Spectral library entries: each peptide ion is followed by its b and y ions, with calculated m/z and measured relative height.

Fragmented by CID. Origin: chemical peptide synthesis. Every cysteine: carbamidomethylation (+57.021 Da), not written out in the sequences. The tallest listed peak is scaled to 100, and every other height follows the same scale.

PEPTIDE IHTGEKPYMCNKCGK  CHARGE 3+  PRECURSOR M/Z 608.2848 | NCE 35
182.586 1 y3++
204.134 1 y2
205.113 1 b4++
251.150 24 b2
303.655 1 y5++
352.198 3 b3
364.165 3 y3
382.208 1 b7++
383.670 1 y6++
409.219 1 b4
449.191 1 y7++
492.260 1 y4
529.260 2 b9++
538.262 2 b5
579.249 7 y9++
606.303 1 y5
609.276 1 b10++
643.296 5 y10++
666.297 1 b11++
666.357 1 b6
707.817 1 y11++
730.345 2 b12++
736.328 27 y12++
763.410 2 b7
766.333 3 y6
786.852 100 y13++
810.360 2 b13++
838.871 6 b14++
855.381 2 y14++
897.374 2 y7
926.473 1 b8
1057.514 1 b9
1060.437 1 y8
1157.490 3 y9
1217.544 1 b10
1285.585 1 y10
1331.587 1 b11
1471.649 1 y12

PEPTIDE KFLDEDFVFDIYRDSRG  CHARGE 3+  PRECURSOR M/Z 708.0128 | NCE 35
195.131 1 b3++
232.140 1 y2
276.171 2 b2
295.654 1 y5++
317.166 1 b5++
319.172 25 y3
377.186 1 y6++
389.255 2 b3
433.728 14 y7++
434.199 14 y4
448.213 1 b7++
491.241 1 y8++
504.282 5 b4
564.775 1 y9++
571.282 1 b9++
590.300 1 y5
614.309 3 y10++
628.795 1 b10++
633.324 3 b5
687.844 22 y11++
745.357 11 y12++
748.351 3 b6
753.364 1 y6
809.878 36 y13++
844.920 1 b13++
866.448 5 y7
867.392 35 y14++
895.420 4 b7
902.433 50 b14++
923.934 68 y15++
945.949 1 b15++
981.475 1 y8
994.488 2 b8
997.468 100 y16++
1024.000 1 b16++
1128.543 1 y9
1141.556 1 b9
1227.612 1 y10
1256.583 3 b10
1369.667 1 b11
1374.680 1 y11
1532.731 1 b12

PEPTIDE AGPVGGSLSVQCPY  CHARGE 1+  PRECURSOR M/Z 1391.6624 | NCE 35
439.165 4 y3
439.230 4 b6
526.262 2 b7
567.223 5 y4
639.346 9 b8
666.292 2 y5
726.378 6 b9
753.324 12 y6
825.446 24 b10
866.408 5 y7
953.440 44 y8
953.505 44 b11
1010.461 5 y9
1067.483 25 y10
1113.536 100 b12
1166.551 1 y11
1210.589 9 b13
1263.604 40 y12
1320.625 4 y13